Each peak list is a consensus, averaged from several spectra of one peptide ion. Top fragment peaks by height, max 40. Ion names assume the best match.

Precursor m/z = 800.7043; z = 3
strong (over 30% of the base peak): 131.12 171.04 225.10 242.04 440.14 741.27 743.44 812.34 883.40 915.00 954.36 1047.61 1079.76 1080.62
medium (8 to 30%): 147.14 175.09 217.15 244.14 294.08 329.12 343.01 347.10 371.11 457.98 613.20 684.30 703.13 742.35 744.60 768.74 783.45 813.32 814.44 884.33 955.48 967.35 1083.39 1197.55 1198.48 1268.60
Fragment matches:
1079.76 y21^2+
242.04 b2
812.34 y8
883.40 y9
741.27 y7
954.36 y10
440.14 b4-H2O
329.12 b3
813.32 y8 iso1
347.10 y3
967.35 b9-NH3
613.20 y5
884.33 y9 iso1
955.48 y10 iso1
147.14 y1
742.35 y7 iso1
684.30 y6
371.11 y7^2+
1083.39 y11
Possible identities: {"LQSELDQVAM(ox)AN(deam)EAAAGAHEAEK": 0.50, "LQSELDQ(deam)VAM(ox)ANEAAAGAHEAEK": 0.45}

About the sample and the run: In terms of species, the sample is from Zea mays. Fragmentation | HCD. Fragment tolerance: 0.5 m/z.